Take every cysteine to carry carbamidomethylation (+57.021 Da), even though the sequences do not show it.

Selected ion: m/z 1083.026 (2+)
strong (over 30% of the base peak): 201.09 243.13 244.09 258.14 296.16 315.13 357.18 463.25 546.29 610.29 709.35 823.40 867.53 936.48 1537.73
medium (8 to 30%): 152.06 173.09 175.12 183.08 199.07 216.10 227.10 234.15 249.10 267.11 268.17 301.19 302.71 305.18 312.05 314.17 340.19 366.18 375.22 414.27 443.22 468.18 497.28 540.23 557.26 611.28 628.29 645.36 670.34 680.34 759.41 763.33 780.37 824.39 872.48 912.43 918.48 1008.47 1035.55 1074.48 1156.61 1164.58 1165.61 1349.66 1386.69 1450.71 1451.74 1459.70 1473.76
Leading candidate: EALENASTNAEVLNVM(+15.99)GTASK
Certainty: 99%
Mods: oxidation on M16 | Explained intensity: 59% | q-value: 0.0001 | Source protein: Charged multivesicular body protein 4b (vps-32.1, Q18886) | Organism: Caenorhabditis elegans | Residues whose order the peaks leave open: E1-A2, N9-A10, G17-T18, S20-K21
Matched peaks: 173.09 = a2 | 183.08 = b2-H2O | 201.09 = b2 | 216.10 = int. TN | 234.15 = y2 | 243.13 = int. LE | 244.09 = int. EN | 296.16 = b3-H2O | 305.18 = y3 | 314.17 = b3 | 315.13 = int. ENA | 357.18 = int. LEN | 443.22 = b4 | 463.25 = y5 | 540.23 = b5-NH3 | 546.29 = y6-CH4SO | 557.26 = b5 | 610.29 = y6 | 628.29 = b6 | 645.36 = y7-CH4SO | 709.35 = y7 | 823.40 = y8 | 872.48 = y9-CH4SO | 918.48 = y9-H2O | 936.48 = y9 | 1035.55 = y10 | 1164.58 = y11 | 1349.66 = y13 | 1450.71 = y14 | 1473.76 = y15-CH4SO | 1537.73 = y15

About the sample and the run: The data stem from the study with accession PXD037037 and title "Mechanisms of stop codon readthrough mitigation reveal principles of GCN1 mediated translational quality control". The study's record names Caenorhabditis elegans and Homo sapiens. Digestion enzyme: trypsin. Instrument: Q Exactive HF (fragmentation by HCD).